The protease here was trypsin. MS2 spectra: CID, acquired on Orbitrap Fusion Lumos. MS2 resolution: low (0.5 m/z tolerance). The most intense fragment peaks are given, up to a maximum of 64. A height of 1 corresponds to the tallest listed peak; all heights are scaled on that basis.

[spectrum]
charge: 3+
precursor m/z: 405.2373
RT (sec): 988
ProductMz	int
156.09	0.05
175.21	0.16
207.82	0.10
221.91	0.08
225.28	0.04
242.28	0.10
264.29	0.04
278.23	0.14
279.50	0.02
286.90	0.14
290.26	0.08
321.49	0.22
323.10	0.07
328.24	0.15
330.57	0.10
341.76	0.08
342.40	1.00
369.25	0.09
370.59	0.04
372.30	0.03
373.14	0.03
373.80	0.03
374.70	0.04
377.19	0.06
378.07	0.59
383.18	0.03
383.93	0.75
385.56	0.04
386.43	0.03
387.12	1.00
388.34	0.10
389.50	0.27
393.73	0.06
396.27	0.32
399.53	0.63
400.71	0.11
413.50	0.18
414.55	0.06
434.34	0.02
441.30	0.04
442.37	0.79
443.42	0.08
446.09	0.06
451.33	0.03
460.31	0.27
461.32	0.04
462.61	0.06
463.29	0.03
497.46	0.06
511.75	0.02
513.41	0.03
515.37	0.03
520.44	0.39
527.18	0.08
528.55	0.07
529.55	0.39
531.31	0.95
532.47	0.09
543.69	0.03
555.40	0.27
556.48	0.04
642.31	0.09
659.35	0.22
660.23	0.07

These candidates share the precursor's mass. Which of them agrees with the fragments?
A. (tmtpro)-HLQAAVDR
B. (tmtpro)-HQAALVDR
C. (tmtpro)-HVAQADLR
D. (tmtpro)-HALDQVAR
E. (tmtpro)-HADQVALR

The answer is A. b and y ions matched in the spectrum: 17 for A, 12 for B, 7 for C, 6 for D and 7 for E.

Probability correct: 99%
Fragment assignments:
342.40 b3^2+
387.12 y7^2+
531.31 y5
442.37 b1
399.53 precursor-H2O^3+
378.07 b4^2+
520.44 b7^2+
555.40 b2
460.31 y4
659.35 y6
413.50 b5^2+
175.21 y1
278.23 b2^2+
330.57 y6^2+
532.47 y5 iso1
290.26 y2
443.42 b1 iso1
660.23 y6 iso1
461.32 y4 iso1
556.48 b2 iso1